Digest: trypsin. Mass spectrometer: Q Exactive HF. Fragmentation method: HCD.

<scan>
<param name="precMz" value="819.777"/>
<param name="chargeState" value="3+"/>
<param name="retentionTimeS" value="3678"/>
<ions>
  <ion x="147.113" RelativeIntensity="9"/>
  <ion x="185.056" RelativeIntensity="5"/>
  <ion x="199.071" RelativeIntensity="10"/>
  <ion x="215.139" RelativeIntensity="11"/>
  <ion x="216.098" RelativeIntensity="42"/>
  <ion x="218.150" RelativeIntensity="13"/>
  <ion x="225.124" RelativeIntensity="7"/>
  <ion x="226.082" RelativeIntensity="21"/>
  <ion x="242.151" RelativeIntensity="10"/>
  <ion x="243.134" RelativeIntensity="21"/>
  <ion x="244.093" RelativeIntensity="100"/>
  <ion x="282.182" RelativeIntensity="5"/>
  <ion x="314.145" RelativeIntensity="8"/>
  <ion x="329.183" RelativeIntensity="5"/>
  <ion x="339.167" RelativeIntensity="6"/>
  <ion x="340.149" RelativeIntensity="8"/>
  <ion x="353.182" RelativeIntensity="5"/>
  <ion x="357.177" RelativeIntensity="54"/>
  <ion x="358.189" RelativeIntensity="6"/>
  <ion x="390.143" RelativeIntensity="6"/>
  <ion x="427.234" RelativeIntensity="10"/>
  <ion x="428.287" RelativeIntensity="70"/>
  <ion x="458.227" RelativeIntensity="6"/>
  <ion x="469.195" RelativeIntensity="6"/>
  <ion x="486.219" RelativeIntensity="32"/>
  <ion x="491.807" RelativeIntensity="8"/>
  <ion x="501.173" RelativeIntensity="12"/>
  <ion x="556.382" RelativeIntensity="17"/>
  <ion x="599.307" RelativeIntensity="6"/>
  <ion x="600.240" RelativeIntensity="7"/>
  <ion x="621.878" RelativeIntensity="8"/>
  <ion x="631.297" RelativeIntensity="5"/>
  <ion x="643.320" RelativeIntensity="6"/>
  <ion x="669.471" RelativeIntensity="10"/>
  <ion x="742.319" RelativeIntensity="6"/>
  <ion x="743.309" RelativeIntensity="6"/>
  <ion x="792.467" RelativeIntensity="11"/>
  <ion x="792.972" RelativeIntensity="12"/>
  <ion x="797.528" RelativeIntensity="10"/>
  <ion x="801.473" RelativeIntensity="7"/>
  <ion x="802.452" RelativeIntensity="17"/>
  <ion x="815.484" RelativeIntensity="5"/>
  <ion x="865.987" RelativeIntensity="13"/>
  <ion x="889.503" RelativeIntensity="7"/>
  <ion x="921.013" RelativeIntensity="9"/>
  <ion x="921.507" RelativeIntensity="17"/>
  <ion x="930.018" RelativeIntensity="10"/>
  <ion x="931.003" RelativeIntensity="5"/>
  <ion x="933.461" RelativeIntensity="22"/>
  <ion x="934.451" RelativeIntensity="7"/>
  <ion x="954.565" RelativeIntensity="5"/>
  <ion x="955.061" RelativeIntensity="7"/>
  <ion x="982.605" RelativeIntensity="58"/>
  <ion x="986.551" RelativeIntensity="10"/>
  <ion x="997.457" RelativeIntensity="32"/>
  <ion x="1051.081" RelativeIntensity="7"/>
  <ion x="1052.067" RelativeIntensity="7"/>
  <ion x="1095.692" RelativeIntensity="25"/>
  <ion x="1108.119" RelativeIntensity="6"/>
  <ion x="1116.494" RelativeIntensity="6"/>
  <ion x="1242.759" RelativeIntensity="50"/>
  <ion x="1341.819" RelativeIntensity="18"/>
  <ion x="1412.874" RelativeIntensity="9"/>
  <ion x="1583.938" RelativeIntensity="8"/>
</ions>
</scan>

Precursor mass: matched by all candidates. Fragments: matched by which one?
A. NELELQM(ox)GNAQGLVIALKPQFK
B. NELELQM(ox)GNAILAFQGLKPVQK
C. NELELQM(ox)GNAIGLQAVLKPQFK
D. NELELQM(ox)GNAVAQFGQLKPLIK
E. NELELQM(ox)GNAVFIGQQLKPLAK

Selected: E, NELELQM(ox)GNAVFIGQQLKPLAK.

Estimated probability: 99%
Labelled peaks: {"147.113": "y1+", "218.150": "y2+", "428.287": "y4+", "556.382": "y5+", "669.471": "y6+", "797.528": "y7+", "982.605": "y9+", "491.807": "y9++", "1095.692": "y10+", "1242.759": "y11+", "621.878": "y11++", "1341.819": "y12+", "1412.874": "y13+", "1583.938": "y15+", "792.467": "y15++", "865.987": "y16++", "930.018": "y17++", "986.551": "y18++", "1051.081": "y19++", "244.093": "b2+", "357.177": "b3+", "486.219": "b4+", "599.307": "b5+", "1116.494": "b10+", "921.507": "y17-NH3++", "226.082": "b2-H2O+", "339.167": "b3-H2O+", "340.149": "b3-NH3+", "469.195": "b4-NH3+", "216.098": "a2+", "329.183": "a3+", "458.227": "a4+", "215.139": "internal EL-CO", "225.124": "internal EL-H2O", "242.151": "internal LQ", "243.134": "internal EL", "282.182": "internal PLA", "314.145": "internal GQQ", "390.143": "internal M(ox)GNA", "427.234": "internal IGQQ", "792.972": "y15++ isotope"}